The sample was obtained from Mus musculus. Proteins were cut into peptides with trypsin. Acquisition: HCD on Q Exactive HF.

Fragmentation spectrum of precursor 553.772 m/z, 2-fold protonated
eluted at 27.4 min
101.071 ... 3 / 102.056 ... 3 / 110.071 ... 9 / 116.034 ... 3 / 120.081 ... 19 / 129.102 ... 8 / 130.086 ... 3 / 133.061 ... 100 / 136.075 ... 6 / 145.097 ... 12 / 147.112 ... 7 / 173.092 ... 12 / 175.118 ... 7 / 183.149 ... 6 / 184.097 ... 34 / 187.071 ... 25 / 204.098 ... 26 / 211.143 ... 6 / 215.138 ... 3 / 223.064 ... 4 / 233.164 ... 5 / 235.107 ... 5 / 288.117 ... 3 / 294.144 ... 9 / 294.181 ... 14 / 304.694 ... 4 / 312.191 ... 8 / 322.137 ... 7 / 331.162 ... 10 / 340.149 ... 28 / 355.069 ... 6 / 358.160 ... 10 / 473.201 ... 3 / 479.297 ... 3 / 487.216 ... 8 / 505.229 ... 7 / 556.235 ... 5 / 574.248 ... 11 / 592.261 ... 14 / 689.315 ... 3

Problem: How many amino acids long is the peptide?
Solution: Length: 9 residues.

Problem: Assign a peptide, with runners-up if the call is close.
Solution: EK[Succinyl]FSPLTAN, probability 0.90

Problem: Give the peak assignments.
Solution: 102.056 a1, 116.034 y1-NH3, 120.081 imm. F, 133.061 y1, 145.097 TA-CO internal, 173.092 TA internal, 183.149 PL-CO internal, 187.071 y2-NH3, 204.098 y2, 211.143 PL internal, 215.138 LT internal, 235.107 FS internal, 288.117 y3-NH3, 294.181 PLT-H2O internal, 312.191 PLT internal, 340.149 b2-H2O, 358.160 b2, 487.216 b3-H2O, 505.229 b3, 574.248 b4-H2O, 592.261 b4, 689.315 b5

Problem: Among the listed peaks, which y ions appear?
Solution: y1 and y2.

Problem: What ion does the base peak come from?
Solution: What appears at m/z 133.061 is y1, namely the last residue (N), charge 1+.

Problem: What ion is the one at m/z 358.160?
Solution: m/z 358.160 is b2: the first 2 residues (EK), charge 1+.

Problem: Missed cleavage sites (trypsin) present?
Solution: Zero missed sites.